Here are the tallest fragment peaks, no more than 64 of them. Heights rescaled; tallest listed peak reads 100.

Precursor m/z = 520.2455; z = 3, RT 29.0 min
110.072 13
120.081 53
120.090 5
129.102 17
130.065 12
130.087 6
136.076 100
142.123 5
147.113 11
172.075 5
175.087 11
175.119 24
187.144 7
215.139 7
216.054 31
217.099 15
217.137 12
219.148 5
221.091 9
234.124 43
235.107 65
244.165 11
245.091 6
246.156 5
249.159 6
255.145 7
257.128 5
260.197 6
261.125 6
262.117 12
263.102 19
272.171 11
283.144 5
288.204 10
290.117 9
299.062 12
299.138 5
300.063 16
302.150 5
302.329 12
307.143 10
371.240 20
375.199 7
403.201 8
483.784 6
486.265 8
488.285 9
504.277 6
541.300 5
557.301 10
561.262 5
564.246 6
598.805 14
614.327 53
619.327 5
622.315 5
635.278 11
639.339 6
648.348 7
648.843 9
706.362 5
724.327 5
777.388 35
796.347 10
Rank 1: TRTDSYESMLEAR
Probability: 99%
Modified residues: none; Elemental formula: C63H103N19O25S; Error: +3.4 ppm; Matched intensity: 19%; Bond coverage: 8 of 12; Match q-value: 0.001; Observed mass: 1557.715 Da; Stretches of unproven order: T1-S5
Assigned peaks: y1 = 175.119, y2 = 246.156, y3 = 375.199, y4 = 488.285, y5 = 619.327, y6 = 706.362, b5 = 561.262, b6 = 724.327, immonium Y = 136.076

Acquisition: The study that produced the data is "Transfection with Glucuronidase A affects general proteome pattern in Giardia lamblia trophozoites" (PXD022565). This sample is of Giardia duodenalis assemblage B origin. Experimental condition: strain: WBC6; material: trophozoites; genotype: wild type (untransfected); medium: modified TYI-S-33. The peptides come from proteins digested with trypsin. These are HCD spectra acquired on Q Exactive HF.